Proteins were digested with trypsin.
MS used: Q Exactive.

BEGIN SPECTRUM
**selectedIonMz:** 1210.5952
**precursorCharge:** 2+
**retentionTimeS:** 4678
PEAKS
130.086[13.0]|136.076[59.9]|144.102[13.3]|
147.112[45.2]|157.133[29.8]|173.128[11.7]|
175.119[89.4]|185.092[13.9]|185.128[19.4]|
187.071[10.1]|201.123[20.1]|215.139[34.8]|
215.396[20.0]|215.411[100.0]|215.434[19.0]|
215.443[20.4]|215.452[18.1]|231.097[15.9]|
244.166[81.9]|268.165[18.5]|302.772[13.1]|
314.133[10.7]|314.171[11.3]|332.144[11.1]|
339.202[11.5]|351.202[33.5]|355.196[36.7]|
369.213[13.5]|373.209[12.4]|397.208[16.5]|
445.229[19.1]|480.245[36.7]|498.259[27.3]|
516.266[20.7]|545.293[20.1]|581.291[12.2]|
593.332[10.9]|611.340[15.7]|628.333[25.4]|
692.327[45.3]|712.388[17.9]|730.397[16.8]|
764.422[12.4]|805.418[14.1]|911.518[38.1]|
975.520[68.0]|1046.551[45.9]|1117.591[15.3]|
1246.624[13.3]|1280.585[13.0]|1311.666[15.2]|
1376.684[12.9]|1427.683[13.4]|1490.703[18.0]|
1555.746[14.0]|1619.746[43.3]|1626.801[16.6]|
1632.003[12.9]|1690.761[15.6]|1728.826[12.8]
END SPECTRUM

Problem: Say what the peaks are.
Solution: 147.112 is y1 +K | 244.166 is y2 +P | 373.209 is y3 +E | 545.293 is y5 +TA | 692.327 is y6 +M(+15.99) | 805.418 is y7 +I | 975.520 is y9 +GL | 1046.551 is y10 +A | 1117.591 is y11 +A | 1246.624 is y12 +E | 1490.703 is y14 +N(+0.98)Q(+0.98) | 1619.746 is y15 +E | 185.128 is b2 +AL | 516.266 is b5 +TTE | 730.397 is b7 +LT | 130.086 is y1-17 | 355.196 is y3-18 | 628.333 is y6-64 | 911.518 is y9-64 | 1555.746 is y15-64 | 268.165 is b3-18 | 369.213 is b4-18 | 498.259 is b5-18 | 611.340 is b6-18 | 712.388 is b7-18 | 157.133 is a2 | 215.139 is internal-LT | 231.097 is internal-TE | 314.133 is internal-TTE-18 | 332.144 is internal-TTE | 445.229 is internal-LTTE

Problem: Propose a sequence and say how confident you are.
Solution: ALTTELTAEN(+0.98)Q(+0.98)EAAGLIM(+15.99)TAEPK
Posterior probability: 0.99

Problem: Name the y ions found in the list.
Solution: y1, y2, y3, y5, y6, y7, y9, y10, y11, y12, y14 and y15.

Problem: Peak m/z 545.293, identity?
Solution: The peak at m/z 545.293 belongs to y5, i.e. the last 5 residues (TAEPK), charge 1+.

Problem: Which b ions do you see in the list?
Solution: b2, b5 and b7.

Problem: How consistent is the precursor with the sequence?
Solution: The theoretical value, m/z 1210.5911, yields a relative error of +3.4 ppm.